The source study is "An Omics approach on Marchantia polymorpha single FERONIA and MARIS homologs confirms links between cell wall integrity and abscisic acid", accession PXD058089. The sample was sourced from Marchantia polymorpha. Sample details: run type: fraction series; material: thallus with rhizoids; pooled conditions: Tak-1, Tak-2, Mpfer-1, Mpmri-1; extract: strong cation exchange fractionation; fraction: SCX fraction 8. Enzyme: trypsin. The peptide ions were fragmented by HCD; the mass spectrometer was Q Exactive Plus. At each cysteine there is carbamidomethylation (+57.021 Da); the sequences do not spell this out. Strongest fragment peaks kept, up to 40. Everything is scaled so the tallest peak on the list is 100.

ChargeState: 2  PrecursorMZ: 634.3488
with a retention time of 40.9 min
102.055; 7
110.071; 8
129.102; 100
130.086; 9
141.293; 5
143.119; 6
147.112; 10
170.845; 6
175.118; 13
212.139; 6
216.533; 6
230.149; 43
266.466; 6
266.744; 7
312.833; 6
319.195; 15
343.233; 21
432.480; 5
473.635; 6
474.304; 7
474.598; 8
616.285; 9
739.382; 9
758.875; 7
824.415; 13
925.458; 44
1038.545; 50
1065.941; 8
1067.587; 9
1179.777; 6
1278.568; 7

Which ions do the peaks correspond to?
[(129.102, "y1-H2O"), (1038.545, "y9"), (925.458, "y8"), (230.149, "b2"), (343.233, "b3"), (319.195, "y3"), (824.415, "y7"), (147.112, "y1"), (130.086, "y1-NH3"), (212.139, "b2-H2O")]

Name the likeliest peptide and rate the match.
* TKITYNLDATK (0.99)

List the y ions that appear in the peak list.
y1, y3, y7, y8 and y9.

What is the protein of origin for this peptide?
Pectinesterase (AXG93_812s1110, A0A176W094), residues 142 to 152.

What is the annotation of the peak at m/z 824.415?
The ion y7 gives the peak at m/z 824.415; it corresponds to the last 7 residues (YNLDATK), charge 1+.

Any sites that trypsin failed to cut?
Missed sites: 1, after K2.